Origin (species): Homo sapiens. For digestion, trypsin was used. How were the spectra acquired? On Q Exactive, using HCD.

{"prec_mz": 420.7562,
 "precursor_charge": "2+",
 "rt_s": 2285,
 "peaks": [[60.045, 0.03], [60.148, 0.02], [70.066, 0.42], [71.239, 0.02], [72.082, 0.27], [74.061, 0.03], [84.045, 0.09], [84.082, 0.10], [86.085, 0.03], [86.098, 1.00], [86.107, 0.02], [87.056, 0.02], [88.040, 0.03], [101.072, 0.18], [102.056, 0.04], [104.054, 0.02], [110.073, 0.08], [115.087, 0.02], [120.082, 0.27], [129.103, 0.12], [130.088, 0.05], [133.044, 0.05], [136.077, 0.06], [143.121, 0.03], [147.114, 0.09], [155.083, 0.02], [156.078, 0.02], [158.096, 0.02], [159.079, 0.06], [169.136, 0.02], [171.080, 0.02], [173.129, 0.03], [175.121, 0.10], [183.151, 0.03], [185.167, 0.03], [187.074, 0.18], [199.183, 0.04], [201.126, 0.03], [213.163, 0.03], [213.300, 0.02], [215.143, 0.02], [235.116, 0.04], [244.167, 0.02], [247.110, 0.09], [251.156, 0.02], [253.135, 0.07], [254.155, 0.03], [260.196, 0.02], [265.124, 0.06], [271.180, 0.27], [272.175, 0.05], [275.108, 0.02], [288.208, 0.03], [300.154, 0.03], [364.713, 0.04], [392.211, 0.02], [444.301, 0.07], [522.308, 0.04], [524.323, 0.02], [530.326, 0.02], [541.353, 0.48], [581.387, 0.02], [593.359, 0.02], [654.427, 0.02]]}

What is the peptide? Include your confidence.
DALPGVLR - 0.95

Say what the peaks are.
70.07,imm P
72.08,imm V
86.10,imm L/I
88.04,a1
155.08,int(PG)
158.10,y1-NH3
159.08,a2
175.12,y1
185.17,int(VL-CO)
187.07,b2
213.16,int(VL)
254.16,int(PGV)
271.18,y5++
288.21,y2
300.15,b3
444.30,y4
524.32,y5-NH3
541.35,y5
654.43,y6

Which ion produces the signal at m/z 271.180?
The peak at m/z 271.180 belongs to y5++, i.e. the last 5 residues (PGVLR), charge 2+.

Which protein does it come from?
Leucine--tRNA ligase, mitochondrial (LARS2, Q15031), residues 683 to 690.

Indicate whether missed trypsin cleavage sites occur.
Missed cleavages: none.